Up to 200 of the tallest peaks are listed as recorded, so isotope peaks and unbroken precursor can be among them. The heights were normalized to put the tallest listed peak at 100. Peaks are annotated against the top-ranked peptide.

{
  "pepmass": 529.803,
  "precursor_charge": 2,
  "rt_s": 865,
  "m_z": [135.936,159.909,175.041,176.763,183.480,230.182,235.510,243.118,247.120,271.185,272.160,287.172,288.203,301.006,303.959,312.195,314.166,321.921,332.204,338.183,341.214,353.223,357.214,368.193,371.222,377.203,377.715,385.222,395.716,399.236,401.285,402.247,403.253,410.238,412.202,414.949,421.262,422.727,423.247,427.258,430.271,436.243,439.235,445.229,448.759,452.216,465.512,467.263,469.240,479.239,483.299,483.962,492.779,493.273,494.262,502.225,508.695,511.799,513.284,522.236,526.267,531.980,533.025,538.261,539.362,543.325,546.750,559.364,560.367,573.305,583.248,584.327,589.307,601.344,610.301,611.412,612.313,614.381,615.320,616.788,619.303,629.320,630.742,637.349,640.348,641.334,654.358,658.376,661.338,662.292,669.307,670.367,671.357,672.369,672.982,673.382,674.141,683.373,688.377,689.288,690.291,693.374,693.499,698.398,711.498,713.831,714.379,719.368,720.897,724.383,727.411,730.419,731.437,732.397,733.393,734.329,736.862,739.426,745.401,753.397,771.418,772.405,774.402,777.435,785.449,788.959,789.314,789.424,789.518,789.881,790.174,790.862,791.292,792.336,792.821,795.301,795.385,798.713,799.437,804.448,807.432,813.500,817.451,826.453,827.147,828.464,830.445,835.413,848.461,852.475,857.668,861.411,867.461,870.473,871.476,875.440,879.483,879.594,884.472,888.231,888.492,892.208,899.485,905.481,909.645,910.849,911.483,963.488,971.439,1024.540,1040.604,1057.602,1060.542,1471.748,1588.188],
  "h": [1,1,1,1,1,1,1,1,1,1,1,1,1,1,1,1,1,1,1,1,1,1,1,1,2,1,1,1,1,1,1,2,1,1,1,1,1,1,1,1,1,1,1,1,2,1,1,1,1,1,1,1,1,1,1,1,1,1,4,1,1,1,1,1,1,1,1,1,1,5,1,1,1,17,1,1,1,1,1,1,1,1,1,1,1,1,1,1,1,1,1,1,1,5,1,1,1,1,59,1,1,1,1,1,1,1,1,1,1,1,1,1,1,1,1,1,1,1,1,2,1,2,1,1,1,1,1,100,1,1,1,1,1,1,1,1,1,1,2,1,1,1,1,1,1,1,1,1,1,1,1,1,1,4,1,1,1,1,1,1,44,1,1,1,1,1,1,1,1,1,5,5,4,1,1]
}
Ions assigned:
* 288.20 = y2
* 353.22 = b4-18
* 385.22 = y3-17
* 402.25 = y3
* 403.25 = y3 13C
* 492.78 = y9-17^2
* 513.28 = y4-17
* 601.34 = y5
* 670.37 = y6-18
* 688.38 = y6
* 753.40 = b8-18
* 771.42 = y7-18
* 789.42 = y7
* 867.46 = b9-17
* 888.49 = y8
Sequences that fit: {"GIVTSAQNLR": "99%"}
Molecular formula: C44H79N15O15 | Backbone bonds with an ion: 6 of 9

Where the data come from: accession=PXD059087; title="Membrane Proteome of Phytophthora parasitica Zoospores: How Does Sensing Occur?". Taxonomy: Phytophthora nicotianae. Conditions of this sample: material: zoospore flagella membrane fraction; time: zoospore stage; medium: V8 liquid medium, then 2% water agar for 7 days, zoospores released in water; extract: membrane-enriched (Mem-PER), SDS-PAGE gel band in-gel tryptic digest. Digestion enzyme: trypsin. MS/MS acquired on timsTOF Pro.